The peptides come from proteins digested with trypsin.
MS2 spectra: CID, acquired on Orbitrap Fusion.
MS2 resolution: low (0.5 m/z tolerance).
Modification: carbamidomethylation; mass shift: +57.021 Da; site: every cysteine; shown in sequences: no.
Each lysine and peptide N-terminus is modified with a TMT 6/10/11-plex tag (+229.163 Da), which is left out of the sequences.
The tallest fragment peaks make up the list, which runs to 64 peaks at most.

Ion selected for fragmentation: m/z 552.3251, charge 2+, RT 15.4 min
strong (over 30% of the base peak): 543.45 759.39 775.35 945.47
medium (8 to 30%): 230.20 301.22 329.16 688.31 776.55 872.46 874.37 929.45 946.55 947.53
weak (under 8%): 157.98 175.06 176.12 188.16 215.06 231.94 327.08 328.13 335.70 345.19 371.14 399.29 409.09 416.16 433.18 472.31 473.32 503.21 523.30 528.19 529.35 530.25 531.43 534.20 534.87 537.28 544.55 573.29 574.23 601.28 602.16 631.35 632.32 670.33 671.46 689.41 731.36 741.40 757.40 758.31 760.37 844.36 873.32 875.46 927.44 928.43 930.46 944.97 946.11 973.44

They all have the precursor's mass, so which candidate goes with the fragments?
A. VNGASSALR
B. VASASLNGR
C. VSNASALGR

C
The b and y ion matches total 4 for A, 8 for B and 14 for C.

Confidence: 99%
Ion assignments: y1 at 175.06 | y2-NH3 at 215.06 | a1 at 301.22 | y3-H2O at 327.08 | y3-NH3 at 328.13 | b1 at 329.16 | y3 at 345.19 | y5 at 503.21 | b3 at 530.25 | prec-H2O^2 at 543.45 | y6 at 574.23 | b4 at 601.28 | b4+i at 602.16 | y7 or b5 at 688.31 | a6 at 731.36 | b6-H2O at 741.40 | b6 at 759.39 | b6+i at 760.37 | y8 at 775.35 | b7 at 872.46 | b7+i at 873.32 | b8 at 929.45 | b8+i at 930.46